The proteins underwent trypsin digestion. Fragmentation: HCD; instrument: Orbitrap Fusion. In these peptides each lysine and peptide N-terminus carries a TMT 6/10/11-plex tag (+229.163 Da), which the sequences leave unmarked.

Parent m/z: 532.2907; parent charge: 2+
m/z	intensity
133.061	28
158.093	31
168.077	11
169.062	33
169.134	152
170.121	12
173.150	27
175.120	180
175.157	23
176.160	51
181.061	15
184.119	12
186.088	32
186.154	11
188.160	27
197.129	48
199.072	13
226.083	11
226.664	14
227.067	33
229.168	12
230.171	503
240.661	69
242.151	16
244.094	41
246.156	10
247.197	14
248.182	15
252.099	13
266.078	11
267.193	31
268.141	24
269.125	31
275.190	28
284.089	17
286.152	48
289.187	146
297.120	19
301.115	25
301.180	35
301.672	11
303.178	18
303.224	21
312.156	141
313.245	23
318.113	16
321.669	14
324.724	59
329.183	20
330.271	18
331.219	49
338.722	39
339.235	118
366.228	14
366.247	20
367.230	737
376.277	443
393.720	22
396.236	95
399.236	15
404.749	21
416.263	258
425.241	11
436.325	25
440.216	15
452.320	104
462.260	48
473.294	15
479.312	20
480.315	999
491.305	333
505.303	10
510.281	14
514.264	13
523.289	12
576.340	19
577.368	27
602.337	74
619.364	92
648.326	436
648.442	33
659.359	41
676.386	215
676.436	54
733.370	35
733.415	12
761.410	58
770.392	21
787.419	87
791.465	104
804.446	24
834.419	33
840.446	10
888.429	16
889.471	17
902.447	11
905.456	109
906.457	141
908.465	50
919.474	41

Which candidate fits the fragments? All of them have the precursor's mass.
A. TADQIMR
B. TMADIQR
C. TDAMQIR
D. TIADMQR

(B)

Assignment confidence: 0.98
Fragment annotation:
- 230.171: whole tag
- 648.326: b4
- 416.263: y3
- 175.120: y1
- 761.410: b5
- 331.219: b1
- 286.152: y2-NH3
- 462.260: b2
- 733.370: y6
- 158.093: y1-NH3
- 303.224: a1
- 303.178: y2
- 889.471: b6
- 399.236: y3-NH3
- 514.264: y4-NH3
- 733.415: a5
- 523.289: parent-H2O^2
- 505.303: a3
Likely co-fragmented peptide: HLPVDQGQDK/3 at m/z 532.30, with y1 376.277, b2 480.315, y2 491.305, b3 577.368, y3 619.364, y4 676.386, b4 676.436, b5 791.465, y5 804.446, y6 919.474